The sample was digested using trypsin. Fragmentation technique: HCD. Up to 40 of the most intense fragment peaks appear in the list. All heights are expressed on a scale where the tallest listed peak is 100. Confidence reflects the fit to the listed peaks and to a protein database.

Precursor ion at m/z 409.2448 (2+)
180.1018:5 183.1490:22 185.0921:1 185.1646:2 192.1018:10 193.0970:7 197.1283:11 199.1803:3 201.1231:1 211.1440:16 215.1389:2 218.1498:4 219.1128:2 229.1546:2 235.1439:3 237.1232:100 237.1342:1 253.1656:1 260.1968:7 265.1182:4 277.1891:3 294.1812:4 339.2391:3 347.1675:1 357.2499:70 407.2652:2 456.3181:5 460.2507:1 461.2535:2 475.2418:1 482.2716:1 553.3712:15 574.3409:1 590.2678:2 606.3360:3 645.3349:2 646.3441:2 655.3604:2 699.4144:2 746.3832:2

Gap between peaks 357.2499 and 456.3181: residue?
Observed 99.0682, residue mass 99.0684, matched to valine (V).

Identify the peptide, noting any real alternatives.
1. TYPVPIK - 95%

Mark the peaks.
y2 at 260.1968 | y3 at 357.2499 | y4 at 456.3181 | y5 at 553.3712 | y5++ at 277.1891 | b2 at 265.1182 | y3-H2O at 339.2391 | y6-NH3 at 699.4144 | a2 at 237.1232 | int. PI-CO at 183.1490 | int. PV at 197.1283 | int. PI at 211.1440 | int. PVP at 294.1812 | int. PVPI at 407.2652

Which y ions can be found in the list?
y2, y3, y4 and y5.

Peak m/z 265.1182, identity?
m/z 265.1182 is labelled b2, which refers to the first 2 residues (TY), charge 1+.

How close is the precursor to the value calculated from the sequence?
Theoretical m/z 409.2445; mass error +0.6 ppm.

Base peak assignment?
The peak at m/z 237.1232 is the ion a2, which here means the first 2 residues (TY), charge 1+, minus CO.